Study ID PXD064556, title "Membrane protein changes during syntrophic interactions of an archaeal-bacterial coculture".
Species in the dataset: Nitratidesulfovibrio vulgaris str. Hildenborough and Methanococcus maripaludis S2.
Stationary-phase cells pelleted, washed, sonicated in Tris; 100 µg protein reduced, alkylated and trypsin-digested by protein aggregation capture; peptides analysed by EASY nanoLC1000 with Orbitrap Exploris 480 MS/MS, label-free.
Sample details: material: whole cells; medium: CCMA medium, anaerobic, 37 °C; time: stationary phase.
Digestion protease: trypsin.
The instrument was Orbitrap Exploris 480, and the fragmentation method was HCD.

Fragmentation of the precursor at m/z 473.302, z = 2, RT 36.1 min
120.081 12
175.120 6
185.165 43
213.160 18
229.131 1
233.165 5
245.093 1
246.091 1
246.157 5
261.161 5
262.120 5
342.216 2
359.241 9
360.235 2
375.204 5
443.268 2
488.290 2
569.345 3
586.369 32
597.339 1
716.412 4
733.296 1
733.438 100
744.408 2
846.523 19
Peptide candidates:
1. VLFNLLAR (confidence 99%)
Modifications: none
Molecular formula: C45H76N12O10
Calculated monoisotopic mass: 944.5807 Da
Taxon: Nitratidesulfovibrio vulgaris
Observed mass: 944.589 Da
Peak assignments: 175.120 (y1); 246.157 (y2); 359.241 (y3); 586.369 (y5); 733.438 (y6); 846.523 (y7); 213.160 (b2); 229.131 (y2-NH3); 716.412 (y6-NH3); 342.216 (b3-H2O); 569.345 (b5-H2O); 185.165 (a2); 233.165 (int. LF-CO); 261.161 (int. LF); 262.120 (int. FN); 375.204 (int. LFN); 488.290 (int. LFNL); 120.081 (immonium F)